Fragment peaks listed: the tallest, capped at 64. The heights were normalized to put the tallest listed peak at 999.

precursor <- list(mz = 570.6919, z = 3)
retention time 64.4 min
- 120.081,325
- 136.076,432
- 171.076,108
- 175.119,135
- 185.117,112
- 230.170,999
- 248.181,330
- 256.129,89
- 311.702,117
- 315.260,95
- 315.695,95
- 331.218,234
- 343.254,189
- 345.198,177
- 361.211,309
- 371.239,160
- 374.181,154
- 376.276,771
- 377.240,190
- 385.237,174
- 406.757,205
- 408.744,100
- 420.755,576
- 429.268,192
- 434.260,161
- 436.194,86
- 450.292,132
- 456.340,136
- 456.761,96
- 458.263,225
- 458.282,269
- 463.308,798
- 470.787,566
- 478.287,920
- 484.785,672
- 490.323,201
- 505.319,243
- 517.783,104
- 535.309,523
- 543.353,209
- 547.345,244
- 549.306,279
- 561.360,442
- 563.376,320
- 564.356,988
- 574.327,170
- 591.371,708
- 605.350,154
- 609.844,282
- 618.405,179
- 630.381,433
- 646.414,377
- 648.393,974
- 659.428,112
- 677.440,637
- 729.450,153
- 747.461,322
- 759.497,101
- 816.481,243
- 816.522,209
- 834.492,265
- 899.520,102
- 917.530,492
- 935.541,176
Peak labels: 376.28 = y1 +K[+229.1629]; 505.32 = y2 +E; 618.41 = y3 +L; 434.26 = b2 +[+229.1629]-GF; 547.35 = b3 +L; 646.41 = b4 +V; 759.50 = b5 +I; 816.52 = b6 +G; 120.08 = Imm-F; 136.08 = Imm-Y; 230.17 = whole tag
Matches:
- [+229.1629]-GFLVIGYLLEK[+229.1629] | firm
Mods: a TMT 6/10/11-plex tag on the N-terminus and a TMT 6/10/11-plex tag on K11
Formula: C78[13C]8H138N14[15N]2O19
Calculated monoisotopic mass: 1709.0533 Da
Mass error: +0.3 ppm
Bonds covered: 8 of 10
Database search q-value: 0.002
Neutral mass: 1709.054 Da
Order not fixed by the main ion series: G1-F2, Y7-L8
Likely co-fragmented peptide: [+229.1629]-FLASVSTVLTSK[+229.1629], 3+, precursor 571.02. Ions: 463.31 = y2; 490.32 = b2; 561.36 = b3; 564.36 = y3; 648.39 = b4; 677.44 = y4; 747.46 = b5; 834.49 = b6; 935.54 = b7

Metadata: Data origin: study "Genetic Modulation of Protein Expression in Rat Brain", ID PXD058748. Species sampled: Rattus norvegicus. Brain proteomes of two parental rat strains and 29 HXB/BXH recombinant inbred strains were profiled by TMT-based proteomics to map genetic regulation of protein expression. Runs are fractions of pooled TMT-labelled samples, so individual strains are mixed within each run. Sample conditions: material: whole brain. Cleaved with trypsin. Precursors were fragmented using HCD; instrument: Orbitrap Fusion.